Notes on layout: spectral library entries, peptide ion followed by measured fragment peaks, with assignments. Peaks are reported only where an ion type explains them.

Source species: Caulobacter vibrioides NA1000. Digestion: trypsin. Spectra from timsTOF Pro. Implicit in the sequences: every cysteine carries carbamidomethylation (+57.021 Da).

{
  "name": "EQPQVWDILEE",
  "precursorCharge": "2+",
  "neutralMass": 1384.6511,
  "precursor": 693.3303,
  "mz": [230.117, 258.105, 259.090, 277.101, 325.187, 390.180, 465.207, 483.218, 564.275, 582.279, 626.286, 768.359, 804.380, 883.387, 978.465, 996.478, 1109.565, 1128.558],
  "RelativeIntensity": [16, 16, 71, 27, 22, 17, 23, 17, 35, 24, 32, 56, 31, 55, 21, 100, 15, 18],
  "ann": ["a2", "b2", "y2-H2O", "y2", "internal-PQV", "y3", "b4-H2O", "b4", "b5-H2O", "b5", "internal-PQVWD", "b6", "y6", "b7", "b8-H2O", "b8", "b9", "y9"]
}
Conf.: 0.99

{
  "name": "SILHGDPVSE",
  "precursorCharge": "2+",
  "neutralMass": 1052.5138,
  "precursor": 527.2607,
  "mz": [235.091, 310.111, 360.684, 423.269, 451.262, 518.260, 623.310, 720.366, 791.438, 801.416, 819.432, 888.454, 906.458, 966.475],
  "RelativeIntensity": [9, 6, 7, 8, 14, 5, 56, 40, 32, 12, 100, 5, 5, 4],
  "ann": ["y2", "internal-HGD", "b7(2+)", "a4", "b4", "precursor-H2O(2+)", "b6", "b7", "a8", "b8-H2O", "b8", "b9-H2O", "b9", "y9"]
}
Conf.: 0.99

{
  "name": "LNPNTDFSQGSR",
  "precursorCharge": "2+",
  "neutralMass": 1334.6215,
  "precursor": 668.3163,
  "mz": [319.174, 447.228, 534.259, 546.241, 681.332, 796.347, 897.403, 1011.450, 1108.502],
  "RelativeIntensity": [5, 2, 4, 2, 5, 5, 3, 2, 100],
  "ann": ["y3", "y4", "y5", "y10-NH3(2+)", "y6", "y7", "y8", "y9", "y10"]
}
Conf.: 0.99